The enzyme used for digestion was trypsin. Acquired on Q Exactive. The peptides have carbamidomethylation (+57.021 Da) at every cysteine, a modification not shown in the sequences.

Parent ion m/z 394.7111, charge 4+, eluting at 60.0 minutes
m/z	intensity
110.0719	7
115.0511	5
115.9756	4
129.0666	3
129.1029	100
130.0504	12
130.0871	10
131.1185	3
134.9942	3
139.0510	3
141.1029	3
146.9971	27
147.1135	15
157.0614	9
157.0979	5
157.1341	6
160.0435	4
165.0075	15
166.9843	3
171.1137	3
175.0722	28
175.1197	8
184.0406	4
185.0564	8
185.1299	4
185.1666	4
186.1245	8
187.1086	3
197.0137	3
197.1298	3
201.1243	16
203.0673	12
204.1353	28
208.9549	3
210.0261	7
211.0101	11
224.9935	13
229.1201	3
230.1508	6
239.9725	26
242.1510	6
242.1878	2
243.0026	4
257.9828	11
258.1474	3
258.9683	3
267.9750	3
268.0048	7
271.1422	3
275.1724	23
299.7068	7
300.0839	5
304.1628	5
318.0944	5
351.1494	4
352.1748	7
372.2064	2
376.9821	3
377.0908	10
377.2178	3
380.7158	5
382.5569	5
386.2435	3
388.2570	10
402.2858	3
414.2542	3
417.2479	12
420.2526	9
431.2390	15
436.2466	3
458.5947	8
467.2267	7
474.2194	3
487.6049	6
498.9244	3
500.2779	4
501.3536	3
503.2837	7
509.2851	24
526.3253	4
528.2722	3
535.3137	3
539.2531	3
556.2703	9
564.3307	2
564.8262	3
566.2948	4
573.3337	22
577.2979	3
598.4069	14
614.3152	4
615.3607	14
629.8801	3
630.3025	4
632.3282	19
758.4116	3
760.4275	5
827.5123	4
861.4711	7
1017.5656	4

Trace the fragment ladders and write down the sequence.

The neutral mass is 1574.815 Da for the 4+ precursor at m/z 394.7111.

From a start of water plus a proton (19.018), the y ions read from the C-terminal end:
y1 147.1135: +128.0957 = K
y2 204.1353: +57.0218 = G
y3 275.1724: +71.0371 = A
y4 388.2570: +113.0846 = L/I
y5 503.2837: +115.0267 = D
y6 632.3282: +129.0445 = E
y7 760.4275: +128.0993 = K
y8 861.4711: +101.0436 = T
y ion 1017.5656: +156.0945 = possibly R, or G + V
Spacing between the final y ion and MH+: 558.26 = an unassigned stretch

b ladder from the N-terminus, baseline proton = 1.007:
b2 203.0673: +202.0600 = possibly A + M, or D + S
b3 318.0944: +115.0271 = D

The complement of y 1017.5656 lies 241.17 from b 318.0944: possibly K + L/I

These singly charged ions give only part of the sequence: <gap 202.0600>D<gap 241.17><gap 156.0945>TKEDLAGK. Mass does not tell L from I, so L stands for either.

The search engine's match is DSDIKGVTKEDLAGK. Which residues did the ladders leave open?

202.0600: DS, 202.059 by calculation
241.17: IK, 241.179 by calculation
156.0945: GV, 156.090 by calculation
Calculated mass 1574.815 Da; observed 1574.815 Da.

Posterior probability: 99%
Assigned peaks: 147.1135 [y1], 204.1353 [y2], 275.1724 [y3], 388.2570 [y4], 503.2837 [y5], 632.3282 [y6], 760.4275 [y7], 380.7158 [y7 2+], 861.4711 [y8], 431.2390 [y8 2+], 1017.5656 [y10], 509.2851 [y10 2+], 573.3337 [y11 2+], 382.5569 [y11 3+], 629.8801 [y12 2+], 420.2526 [y12 3+], 458.5947 [y13 3+], 487.6049 [y14 3+], 203.0673 [b2], 318.0944 [b3], 129.1029 [y1-H2O], 130.0871 [y1-NH3], 186.1245 [y2-H2O], 187.1086 [y2-NH3], 258.1474 [y3-NH3], 614.3152 [y6-H2O], 372.2064 [y7-NH3 2+], 500.2779 [y10-H2O 2+], 564.3307 [y11-H2O 2+], 185.0564 [b2-H2O], 300.0839 [b3-H2O], 528.2722 [b10-H2O 2+], 175.0722 [a2], 242.1510 [internal LAG], 386.2435 [internal KGVT], 474.2194 [internal TKED]